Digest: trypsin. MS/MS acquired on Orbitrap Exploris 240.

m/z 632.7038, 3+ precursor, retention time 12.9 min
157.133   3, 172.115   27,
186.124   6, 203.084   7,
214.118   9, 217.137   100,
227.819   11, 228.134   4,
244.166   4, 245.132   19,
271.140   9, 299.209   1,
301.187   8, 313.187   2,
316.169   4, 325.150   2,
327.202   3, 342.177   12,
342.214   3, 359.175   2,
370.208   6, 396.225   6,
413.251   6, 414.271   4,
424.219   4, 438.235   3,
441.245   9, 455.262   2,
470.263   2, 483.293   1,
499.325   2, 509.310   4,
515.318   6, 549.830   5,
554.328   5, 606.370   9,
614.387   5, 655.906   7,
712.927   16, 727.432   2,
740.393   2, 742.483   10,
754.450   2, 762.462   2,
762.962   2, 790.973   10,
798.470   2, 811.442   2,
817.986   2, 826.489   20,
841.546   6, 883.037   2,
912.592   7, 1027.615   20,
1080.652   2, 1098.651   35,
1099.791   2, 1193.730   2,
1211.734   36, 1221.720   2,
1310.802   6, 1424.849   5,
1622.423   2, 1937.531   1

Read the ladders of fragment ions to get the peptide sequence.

Since the precursor at m/z 632.7038 has charge 3+, its neutral mass is 1895.090 Da.

y series read C-terminus first; origin at water plus a proton (19.018):
y2 244.166: +225.148 = a gap that fits K + P (order open)
y3 301.187: +57.021 = G
y4 414.271: +113.084 = L/I
y5 515.318: +101.047 = T
y6 614.387: +99.069 = V
y7 742.483: +128.096 = K
y8 841.546: +99.063 = V
y9 912.592: +71.046 = A
y10 1027.615: +115.023 = D
y11 1098.651: +71.036 = A
y12 1211.734: +113.083 = L/I
y13 1310.802: +99.068 = V
y14 1424.849: +114.047 = N
MH+ - last y ion: 471.25 = residues left unassigned

b series from the N-terminal end, starting value H+ (1.007):
b2 245.132: +244.125 = a gap that fits F + P, or L/I + M (order open)
b3 316.169: +71.037 = A

b 316.169 plus y 1424.849 differs from the neutral mass plus two protons by 156.09 = a gap that fits R, or G + V (order open)

Partial sequence: [244.125]A[156.09]NVLADAVKVTLG[225.148]. Any L could be I.

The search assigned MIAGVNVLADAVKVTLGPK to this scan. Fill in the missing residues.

244.125 = MI (calculated 244.125)
156.09 = GV (calculated 156.090)
225.148 = PK (calculated 225.148)
The peptide's calculated mass is 1895.091 Da.

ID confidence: 99%
Marked peaks: 244.17 is y2; 301.19 is y3; 414.27 is y4; 515.32 is y5; 614.39 is y6; 742.48 is y7; 841.55 is y8; 912.59 is y9; 1027.62 is y10; 1098.65 is y11; 549.83 is y11(2+); 1211.73 is y12; 606.37 is y12(2+); 1310.80 is y13; 655.91 is y13(2+); 1424.85 is y14; 712.93 is y14(2+); 762.46 is y15(2+); 790.97 is y16(2+); 826.49 is y17(2+); 883.04 is y18(2+); 245.13 is b2; 316.17 is b3; 798.47 is b16(2+); 1193.73 is y12-18; 217.14 is a2; 186.12 is int. VN-28; 214.12 is int. VN; 228.13 is int. AGV; 271.14 is int. GVN; 299.21 is int. AVK; 313.19 is int. VNV; 327.20 is int. NVL; 342.18 is int. AGVN; 370.21 is int. GVNV; 762.96 is y15(2+) iso1